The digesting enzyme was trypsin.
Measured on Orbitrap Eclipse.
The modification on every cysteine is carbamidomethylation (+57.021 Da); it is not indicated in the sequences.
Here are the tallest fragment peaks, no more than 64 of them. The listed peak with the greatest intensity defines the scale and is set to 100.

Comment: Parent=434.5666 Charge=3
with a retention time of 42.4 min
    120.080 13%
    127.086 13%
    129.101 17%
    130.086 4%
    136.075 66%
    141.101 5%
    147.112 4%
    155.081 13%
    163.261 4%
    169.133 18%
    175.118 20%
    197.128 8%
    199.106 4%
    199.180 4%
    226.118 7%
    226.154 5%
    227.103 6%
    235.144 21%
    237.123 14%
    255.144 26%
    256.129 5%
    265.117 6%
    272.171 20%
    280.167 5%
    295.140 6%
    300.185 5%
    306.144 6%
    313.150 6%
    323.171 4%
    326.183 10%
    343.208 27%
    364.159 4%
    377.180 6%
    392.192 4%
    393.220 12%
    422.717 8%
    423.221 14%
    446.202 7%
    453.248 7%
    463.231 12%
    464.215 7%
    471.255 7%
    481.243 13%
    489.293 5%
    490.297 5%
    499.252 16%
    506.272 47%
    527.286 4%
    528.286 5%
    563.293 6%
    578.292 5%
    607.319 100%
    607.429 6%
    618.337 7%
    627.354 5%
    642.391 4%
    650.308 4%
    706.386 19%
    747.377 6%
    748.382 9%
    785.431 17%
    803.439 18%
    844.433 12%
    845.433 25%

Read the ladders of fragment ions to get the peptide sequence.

Neutral precursor mass: 1300.678 Da, from m/z 434.5666 at charge 3+.

y ions, from the C-terminus, starting at water plus a proton (19.018):
y1 175.118: +156.100 = R
y2 272.171: +97.053 = P
y3 343.208: +71.037 = A
y4 506.272: +163.064 = Y
y5 607.319: +101.047 = T
y6 706.386: +99.067 = V
y7 803.439: +97.053 = P
From the end of the y ladder to the whole peptide (MH+): 498.25 = an unread stretch

In the b series, reading runs from the N-terminus and begins at a proton (1.007):
b2 155.081: +154.074 = a gap consistent with G + P
b3 226.118: +71.037 = A
b4 313.150: +87.032 = S
b6 499.252: +186.102 = a gap consistent with S + V

These singly charged ions give only part of the sequence: [154.074 Da]AS[186.102 Da]PVTYAPR.

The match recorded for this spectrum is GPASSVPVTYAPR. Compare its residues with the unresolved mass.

The gap of 154.074 is GP, calculated 154.074.
The gap of 186.102 is SV, calculated 186.100.
Total: 1300.678 Da calculated, 1300.678 Da from the precursor.

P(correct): 0.99
Assignments: 175.12: y1 +R, 272.17: y2 +P, 343.21: y3 +A, 506.27: y4 +Y, 607.32: y5 +T, 706.39: y6 +V, 803.44: y7 +P, 155.08: b2 +GP, 226.12: b3 +A, 313.15: b4 +S, 499.25: b6 +SV, 255.14: y2-NH3, 326.18: y3-NH3, 785.43: y7-H2O, 393.22: y7-H2O++, 295.14: b4-H2O, 481.24: b6-H2O, 578.29: b7-H2O, 127.09: a2, 471.26: a6, 169.13: int VP-CO, 197.13: int VP, 237.12: int TY-CO, 256.13: int PAS, 265.12: int TY, 136.08: Imm-Y
Further peaks fit a co-eluting peptide: YVPKDSVVPEEWKR (4+), giving 489.29: y3, 618.34: y4, 747.38: y5, 844.43: y6